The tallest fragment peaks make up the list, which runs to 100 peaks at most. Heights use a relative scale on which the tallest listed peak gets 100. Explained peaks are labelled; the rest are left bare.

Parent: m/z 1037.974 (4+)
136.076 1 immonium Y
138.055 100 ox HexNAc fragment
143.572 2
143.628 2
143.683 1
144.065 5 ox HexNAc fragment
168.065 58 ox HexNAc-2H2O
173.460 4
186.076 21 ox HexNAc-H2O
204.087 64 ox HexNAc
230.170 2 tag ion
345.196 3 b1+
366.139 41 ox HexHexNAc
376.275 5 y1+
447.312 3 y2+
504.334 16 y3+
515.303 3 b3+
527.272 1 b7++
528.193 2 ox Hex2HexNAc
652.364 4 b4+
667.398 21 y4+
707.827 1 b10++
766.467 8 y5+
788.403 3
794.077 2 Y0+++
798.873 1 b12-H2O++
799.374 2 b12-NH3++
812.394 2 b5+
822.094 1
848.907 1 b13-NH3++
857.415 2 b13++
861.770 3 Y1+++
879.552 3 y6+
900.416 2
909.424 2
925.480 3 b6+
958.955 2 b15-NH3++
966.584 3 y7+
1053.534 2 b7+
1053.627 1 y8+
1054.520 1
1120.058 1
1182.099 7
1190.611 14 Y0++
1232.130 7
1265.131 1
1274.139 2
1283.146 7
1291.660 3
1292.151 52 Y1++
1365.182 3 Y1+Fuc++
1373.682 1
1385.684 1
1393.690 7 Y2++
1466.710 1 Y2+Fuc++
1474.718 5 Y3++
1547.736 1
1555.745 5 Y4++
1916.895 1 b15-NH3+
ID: [+229.1629]-DGIHC[+57.0215]LQC[+57.0215]N[+1768.6395]SSLVYGAK[+229.1629] [fairly confident, 90%]
Mods: a TMT 6/10/11-plex tag on the N-terminus, carbamidomethylation on C5, carbamidomethylation on C8, an N-glycan of composition HexNAc4Hex5Fuc1 on N9 and a TMT 6/10/11-plex tag on K17
Molecular formula: C164[13C]8H280N30[15N]2O80S2
Theoretical neutral mass: 4147.8476 Da
Explained intensity: 90%
Taxon: Homo sapiens
Neutral mass: 4147.867 Da

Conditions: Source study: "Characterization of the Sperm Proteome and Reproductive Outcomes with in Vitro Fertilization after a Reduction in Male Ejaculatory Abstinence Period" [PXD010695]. The specimen is from Homo sapiens. Recorded for this sample: material: sperm from semen; clinical group: normal. Digest: trypsin. Instrument and fragmentation method: Orbitrap Fusion, HCD.